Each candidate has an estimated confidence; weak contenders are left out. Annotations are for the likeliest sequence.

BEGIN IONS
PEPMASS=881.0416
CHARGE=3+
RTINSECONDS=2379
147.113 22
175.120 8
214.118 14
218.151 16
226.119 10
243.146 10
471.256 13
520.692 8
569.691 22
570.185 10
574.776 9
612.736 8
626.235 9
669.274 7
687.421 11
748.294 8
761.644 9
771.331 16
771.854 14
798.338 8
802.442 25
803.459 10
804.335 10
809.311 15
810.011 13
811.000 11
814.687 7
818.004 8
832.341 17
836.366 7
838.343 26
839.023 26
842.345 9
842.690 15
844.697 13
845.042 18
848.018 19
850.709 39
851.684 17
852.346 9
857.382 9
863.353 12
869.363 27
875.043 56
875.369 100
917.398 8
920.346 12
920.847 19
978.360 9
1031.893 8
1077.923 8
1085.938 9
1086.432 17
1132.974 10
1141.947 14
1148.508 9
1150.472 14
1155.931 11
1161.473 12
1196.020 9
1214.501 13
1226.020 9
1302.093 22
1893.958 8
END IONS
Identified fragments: y1 (147.11), b2 (214.12), y2 (218.15), b4 (471.26), b9²⁺ (569.69), y10²⁺ (574.78), b10²⁺ (626.24), y6 (687.42), y7 (802.44), y20³⁺ (810.01), y21³⁺ (848.02), y15²⁺ (857.38), p-H2O³⁺ (875.04), p-NH3³⁺ (875.37), y16-NH3²⁺ (917.40), b15²⁺ (920.35), b15²⁺+i (920.85), y18²⁺ (1085.94), y18²⁺+i (1086.43), y19-NH3²⁺ (1141.95), y19²⁺ (1150.47), b19²⁺ (1155.93), y20²⁺ (1214.50)
Proposed peptides:
#1 VNKEC(cam)C(cam)HGDLLEC(cam)ADDRAELAK + a calcium ion in place of two protons (+37.947 Da) (site open) | 0.90
Protein match: Albumin (Alb, P07724); Organism: Mus musculus

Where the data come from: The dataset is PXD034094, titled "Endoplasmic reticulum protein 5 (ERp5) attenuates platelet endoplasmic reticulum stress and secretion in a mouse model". Sampled organism(s): Mus musculus. The sample: genotype: wild type; material: platelet releasate; treatment: thrombin 0.5 U/ml; time: 5 min; sex: male. Digestion of the proteins employed trypsin. Fragmentation: HCD; instrument: Q Exactive HF.